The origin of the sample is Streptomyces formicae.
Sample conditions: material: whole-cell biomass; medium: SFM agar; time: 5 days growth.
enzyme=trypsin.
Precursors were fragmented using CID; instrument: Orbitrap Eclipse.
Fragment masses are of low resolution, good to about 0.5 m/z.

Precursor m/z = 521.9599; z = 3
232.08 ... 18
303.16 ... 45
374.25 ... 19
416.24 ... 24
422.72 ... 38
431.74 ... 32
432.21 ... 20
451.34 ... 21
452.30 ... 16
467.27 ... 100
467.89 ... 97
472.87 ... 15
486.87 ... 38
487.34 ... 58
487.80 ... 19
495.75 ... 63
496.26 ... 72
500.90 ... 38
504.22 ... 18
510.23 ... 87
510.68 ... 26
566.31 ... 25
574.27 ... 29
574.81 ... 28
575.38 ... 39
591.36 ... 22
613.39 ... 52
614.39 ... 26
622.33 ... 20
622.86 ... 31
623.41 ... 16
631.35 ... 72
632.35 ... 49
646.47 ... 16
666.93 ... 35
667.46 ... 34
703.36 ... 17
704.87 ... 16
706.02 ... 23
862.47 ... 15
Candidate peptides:
1) [+304.2071]-VELTDAGGTLAGR (confidence 99%)
Modifications: a TMTpro tag on the N-terminus
Elemental formula: C60[13C]7H115N17[15N]2O23
Monoisotopic mass: 1562.8589 Da
Precursor error: -0.6 ppm
Cleavages seen: 8 of 12
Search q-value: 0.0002
Source protein: Putative oxygenase subunit (KY5_5431, A0A291QFF6)
Protein positions: 260-272
Organism: Streptomyces formicae
Labelled peaks:
232.08 ... 18 <y(2)>
303.16 ... 45 <y(3)>
374.25 ... 19 <b(4)++>
416.24 ... 24 <y(4)>
422.72 ... 38 <?>
431.74 ... 32 <?>
432.21 ... 20 <?>
451.34 ... 21 <?>
452.30 ... 16 <?>
467.27 ... 100 <b(6)++>
467.89 ... 97 <?>
472.87 ... 15 <?>
486.87 ... 38 <b(7)-H2O++>
487.34 ... 58 <?>
487.80 ... 19 <?>
495.75 ... 63 <?>
496.26 ... 72 <b(7)++>
500.90 ... 38 <?>
504.22 ... 18 <?>
510.23 ... 87 <?>
510.68 ... 26 <?>
566.31 ... 25 <?>
574.27 ... 29 <y(6)>
574.81 ... 28 <b(9)++>
575.38 ... 39 <?>
591.36 ... 22 <?>
613.39 ... 52 <?>
614.39 ... 26 <?>
622.33 ... 20 <b(10)-H2O++>
622.86 ... 31 <?>
623.41 ... 16 <?>
631.35 ... 72 <y(7) or b(10)++>
632.35 ... 49 <?>
646.47 ... 16 <b(3)>
666.93 ... 35 <b(11)++>
667.46 ... 34 <?>
703.36 ... 17 <?>
704.87 ... 16 <?>
706.02 ... 23 <?>
862.47 ... 15 <b(5)>